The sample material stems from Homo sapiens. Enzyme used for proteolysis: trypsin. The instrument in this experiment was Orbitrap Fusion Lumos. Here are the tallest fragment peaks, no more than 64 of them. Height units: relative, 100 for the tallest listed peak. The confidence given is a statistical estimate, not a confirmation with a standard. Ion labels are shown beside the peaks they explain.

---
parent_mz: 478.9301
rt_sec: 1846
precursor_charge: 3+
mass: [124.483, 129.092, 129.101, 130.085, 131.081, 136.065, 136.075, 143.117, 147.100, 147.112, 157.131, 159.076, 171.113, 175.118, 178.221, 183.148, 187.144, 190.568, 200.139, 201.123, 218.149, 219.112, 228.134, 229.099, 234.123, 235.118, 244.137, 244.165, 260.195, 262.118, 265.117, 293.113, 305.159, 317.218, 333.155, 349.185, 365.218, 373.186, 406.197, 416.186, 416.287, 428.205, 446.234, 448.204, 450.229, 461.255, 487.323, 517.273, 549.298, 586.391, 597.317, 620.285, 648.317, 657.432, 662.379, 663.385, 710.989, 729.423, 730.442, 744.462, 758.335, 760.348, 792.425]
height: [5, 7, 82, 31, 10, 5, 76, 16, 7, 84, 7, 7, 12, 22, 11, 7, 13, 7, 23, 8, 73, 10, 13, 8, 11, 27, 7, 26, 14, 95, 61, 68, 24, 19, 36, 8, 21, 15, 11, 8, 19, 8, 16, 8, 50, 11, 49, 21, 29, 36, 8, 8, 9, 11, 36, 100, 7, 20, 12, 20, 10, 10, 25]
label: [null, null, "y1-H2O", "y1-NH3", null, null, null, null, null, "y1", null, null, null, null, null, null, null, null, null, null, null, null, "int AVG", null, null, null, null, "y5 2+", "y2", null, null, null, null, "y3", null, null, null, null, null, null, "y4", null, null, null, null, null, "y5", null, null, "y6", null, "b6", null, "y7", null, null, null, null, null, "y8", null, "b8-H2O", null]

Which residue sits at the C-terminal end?
K, that is, lysine.

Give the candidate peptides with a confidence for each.
1. TSKDTSASAVAVGLK, near certain, 99%
Another precursor seems to contribute: YELVTSSR (2+), giving y1 175.118, b2 293.113, y3 349.185, b3 406.197, y4 450.229, y5 549.298, y6 662.379